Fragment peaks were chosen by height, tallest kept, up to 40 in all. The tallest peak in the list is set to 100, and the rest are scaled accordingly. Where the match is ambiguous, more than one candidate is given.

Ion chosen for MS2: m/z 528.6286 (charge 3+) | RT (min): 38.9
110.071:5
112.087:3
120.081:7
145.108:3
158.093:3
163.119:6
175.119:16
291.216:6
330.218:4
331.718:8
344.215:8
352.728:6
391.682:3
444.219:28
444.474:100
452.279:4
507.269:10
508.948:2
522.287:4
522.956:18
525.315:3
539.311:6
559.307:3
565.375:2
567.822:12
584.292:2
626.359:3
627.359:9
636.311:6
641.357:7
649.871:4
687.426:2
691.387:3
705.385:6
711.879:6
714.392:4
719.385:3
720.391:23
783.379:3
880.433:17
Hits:
- (itraq4)-K(itraq4)MRPFEGFQR, probability 0.99
Mods: an iTRAQ 4-plex tag on the N-terminus and an iTRAQ 4-plex tag on K1 | Chemical formula: C66[13C]6H114N20[15N]2O16S | Precursor error: -0.4 ppm | Cleavages seen: 8 of 9 | From protein: Heterogeneous nuclear ribonucleoprotein U-like protein 1 (HNRNPUL1, Q9BUJ2) | Order not fixed by the main ion series: M2-R3
Ion assignments: 522.956 [precursor-NH3³⁺], 880.433 [y7], 175.119 [y1], 567.822 [b7²⁺], 507.269 [y4], 344.215 [b3-NH3²⁺], 641.357 [b8²⁺], 120.081 [imm F], 352.728 [b3²⁺], 705.385 [b9²⁺], 636.311 [y5], 539.311 [b6²⁺], 559.307 [b7-NH3²⁺], 158.093 [y1-NH3], 783.379 [y6], 112.087 [imm R-NH3], 145.108 [cleaved tag], 687.426 [b3-NH3], 584.292 [y9²⁺]

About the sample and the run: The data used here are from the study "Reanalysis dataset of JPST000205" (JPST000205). In terms of species, the sample is from Homo sapiens. Experimental condition: strain: HCT116; material: cells; health: colorectal cancer; itraq mix: metastatic clone (116, 117) vs non-metastatic parent clone (114, 115). The sample was digested using trypsin. The spectra were recorded on LTQ Orbitrap Velos.